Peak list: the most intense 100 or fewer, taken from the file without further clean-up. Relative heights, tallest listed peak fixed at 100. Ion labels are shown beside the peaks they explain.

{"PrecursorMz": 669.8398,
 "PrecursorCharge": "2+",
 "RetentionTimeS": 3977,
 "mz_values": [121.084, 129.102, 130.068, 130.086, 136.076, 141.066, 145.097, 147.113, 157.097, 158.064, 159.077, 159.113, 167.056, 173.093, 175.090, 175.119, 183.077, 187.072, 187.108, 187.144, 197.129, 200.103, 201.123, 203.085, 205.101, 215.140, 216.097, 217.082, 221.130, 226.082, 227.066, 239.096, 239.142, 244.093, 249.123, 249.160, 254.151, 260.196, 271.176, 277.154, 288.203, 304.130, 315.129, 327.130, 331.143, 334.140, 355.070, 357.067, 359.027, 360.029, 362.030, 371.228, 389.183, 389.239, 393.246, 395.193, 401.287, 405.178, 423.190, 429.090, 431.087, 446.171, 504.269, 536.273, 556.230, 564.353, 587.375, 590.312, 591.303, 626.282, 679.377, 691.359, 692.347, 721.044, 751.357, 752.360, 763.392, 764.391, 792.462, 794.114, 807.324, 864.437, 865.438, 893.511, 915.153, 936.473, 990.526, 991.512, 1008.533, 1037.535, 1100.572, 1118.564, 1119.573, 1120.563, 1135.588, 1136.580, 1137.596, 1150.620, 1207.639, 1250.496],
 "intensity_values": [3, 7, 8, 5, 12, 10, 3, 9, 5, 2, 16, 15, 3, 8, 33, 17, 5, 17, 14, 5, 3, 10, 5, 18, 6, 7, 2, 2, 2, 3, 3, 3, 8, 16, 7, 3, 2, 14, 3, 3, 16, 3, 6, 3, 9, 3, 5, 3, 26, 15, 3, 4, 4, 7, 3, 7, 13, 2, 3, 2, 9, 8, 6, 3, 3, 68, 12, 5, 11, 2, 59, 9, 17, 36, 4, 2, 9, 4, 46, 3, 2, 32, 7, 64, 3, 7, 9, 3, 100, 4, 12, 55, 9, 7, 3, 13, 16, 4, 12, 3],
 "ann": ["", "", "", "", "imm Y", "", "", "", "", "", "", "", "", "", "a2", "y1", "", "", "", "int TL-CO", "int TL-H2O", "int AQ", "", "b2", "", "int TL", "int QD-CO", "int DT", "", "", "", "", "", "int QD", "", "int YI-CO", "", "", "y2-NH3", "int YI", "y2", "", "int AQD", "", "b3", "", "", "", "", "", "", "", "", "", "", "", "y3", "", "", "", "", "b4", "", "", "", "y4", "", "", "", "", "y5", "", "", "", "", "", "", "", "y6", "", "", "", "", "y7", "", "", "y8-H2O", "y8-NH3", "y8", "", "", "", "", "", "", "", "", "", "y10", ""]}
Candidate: MAQDTLDYILR
Match probability: 99%
Next best: none found
Modified residues: none
Calculated monoisotopic mass: 1337.6649 Da
Error: +0.1 ppm
Matched intensity: 48%
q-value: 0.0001
Protein: Glycerol-3-phosphate dehydrogenase (PF3D7_0306400, O97245)
Protein's organism: Plasmodium falciparum
Observed mass: 1337.665 Da
Stretches of unproven order: none
Apparently also in the isolation window: GEFTGTYITAVTATSNEIK, 3+, precursor 668.34. Ions: y1 147.11, b2 187.07, y2 260.20, b3 334.14, y3 389.24, y5 590.31, y6 691.36

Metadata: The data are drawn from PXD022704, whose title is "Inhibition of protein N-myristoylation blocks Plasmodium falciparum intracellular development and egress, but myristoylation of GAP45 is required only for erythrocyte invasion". The sample analysed here came from Plasmodium falciparum 3D7. Saponin-lysed parasites; YnMyr-labelled proteins clicked to AzTB biotin, neutravidin-enriched, reduced, alkylated, on-bead trypsin digested, StageTip desalted; nanoLC C18 50 cm, Q Exactive DDA HCD, label-free quantification. Recorded for this sample: strain: 3D7; material: schizont-stage parasites (saponin-lysed infected erythrocytes); treatment: vehicle (DMSO); time: 11 hours labelling, 34 to 45 hours post-invasion; medium: RPMI 1640 with Albumax II; extract: YnMyr-labelled proteins, neutravidin enriched. Proteins were proteolysed with trypsin. Instrument = Q Exactive.